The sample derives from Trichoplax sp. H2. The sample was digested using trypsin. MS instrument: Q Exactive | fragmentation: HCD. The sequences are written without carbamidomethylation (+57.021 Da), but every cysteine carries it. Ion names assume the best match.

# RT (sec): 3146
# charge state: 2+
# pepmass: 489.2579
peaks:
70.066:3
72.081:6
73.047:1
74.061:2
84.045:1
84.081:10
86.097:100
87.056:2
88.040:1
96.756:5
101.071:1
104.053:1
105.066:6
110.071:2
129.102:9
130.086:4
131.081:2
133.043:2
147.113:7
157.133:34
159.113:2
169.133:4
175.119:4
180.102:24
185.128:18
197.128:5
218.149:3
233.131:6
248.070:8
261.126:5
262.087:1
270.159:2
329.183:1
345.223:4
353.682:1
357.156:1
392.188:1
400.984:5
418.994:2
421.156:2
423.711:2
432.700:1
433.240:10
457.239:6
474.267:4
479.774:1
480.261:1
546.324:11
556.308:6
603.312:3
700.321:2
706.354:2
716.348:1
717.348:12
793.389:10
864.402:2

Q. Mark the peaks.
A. y1 147.113, y2 218.149, y4 433.240, y5 546.324, y6 706.354, y6++ 353.682, y7 793.389, b2 185.128, y1-H2O 129.102, y1-NH3 130.086, y3-NH3 329.183, y8-H2O++ 423.711, a2 157.133, int. SC 248.070, Imm-Q-NH3 84.045, Imm-K-NH3 84.081, Imm-L/I 86.097, Imm-Q 101.071, Imm-C(cam) 133.043

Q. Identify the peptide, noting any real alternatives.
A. LASCISQAK
Reliability: 99%

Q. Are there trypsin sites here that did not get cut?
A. Missed cleavages: none.

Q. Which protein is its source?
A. Transcriptional regulatory protein (TRIADDRAFT_50096, B3RTD7, Trichoplax adhaerens), residues 49 to 57.

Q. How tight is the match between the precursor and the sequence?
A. The calculated m/z comes out at 489.2579, for an error of +0.1 ppm.